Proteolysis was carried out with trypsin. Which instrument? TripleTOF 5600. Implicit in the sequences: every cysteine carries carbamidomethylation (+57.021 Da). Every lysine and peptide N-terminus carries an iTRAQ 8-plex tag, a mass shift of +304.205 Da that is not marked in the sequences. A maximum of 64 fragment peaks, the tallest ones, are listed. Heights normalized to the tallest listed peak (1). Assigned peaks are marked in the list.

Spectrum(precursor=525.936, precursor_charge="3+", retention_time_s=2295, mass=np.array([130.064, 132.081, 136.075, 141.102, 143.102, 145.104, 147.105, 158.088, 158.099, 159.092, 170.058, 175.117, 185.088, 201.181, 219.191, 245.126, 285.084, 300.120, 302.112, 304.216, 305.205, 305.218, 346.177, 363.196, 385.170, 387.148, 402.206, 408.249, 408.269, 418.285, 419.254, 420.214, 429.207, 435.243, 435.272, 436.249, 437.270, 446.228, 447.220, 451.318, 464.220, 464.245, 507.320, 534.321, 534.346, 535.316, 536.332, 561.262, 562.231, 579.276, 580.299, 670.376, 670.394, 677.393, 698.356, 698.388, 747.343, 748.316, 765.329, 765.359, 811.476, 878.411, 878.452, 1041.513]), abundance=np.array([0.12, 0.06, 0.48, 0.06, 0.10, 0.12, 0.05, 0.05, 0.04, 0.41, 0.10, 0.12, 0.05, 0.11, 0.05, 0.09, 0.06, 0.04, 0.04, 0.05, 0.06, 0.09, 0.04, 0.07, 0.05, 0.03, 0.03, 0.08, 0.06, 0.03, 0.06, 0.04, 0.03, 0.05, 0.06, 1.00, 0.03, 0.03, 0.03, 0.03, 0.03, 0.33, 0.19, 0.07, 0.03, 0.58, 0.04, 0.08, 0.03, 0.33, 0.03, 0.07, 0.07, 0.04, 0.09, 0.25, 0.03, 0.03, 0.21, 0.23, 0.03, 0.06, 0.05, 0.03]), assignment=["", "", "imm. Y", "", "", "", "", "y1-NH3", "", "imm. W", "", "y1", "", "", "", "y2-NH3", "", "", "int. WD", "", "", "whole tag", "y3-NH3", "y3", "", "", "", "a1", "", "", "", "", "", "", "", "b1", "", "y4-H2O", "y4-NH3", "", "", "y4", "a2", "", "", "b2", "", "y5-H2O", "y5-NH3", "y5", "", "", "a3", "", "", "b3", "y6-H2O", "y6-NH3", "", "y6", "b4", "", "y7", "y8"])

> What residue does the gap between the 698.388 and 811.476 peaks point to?
The gap comes to 113.088. The residue that fits is leucine or isoleucine (L/I), residue mass 113.084.

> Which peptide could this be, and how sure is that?
MVYIWDTTSR
Estimated confidence: 99%
Also possible: none

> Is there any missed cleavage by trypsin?
None.

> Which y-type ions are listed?
y1, y3, y4, y5, y6, y7 and y8.

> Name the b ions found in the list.
b1, b2, b3 and b4.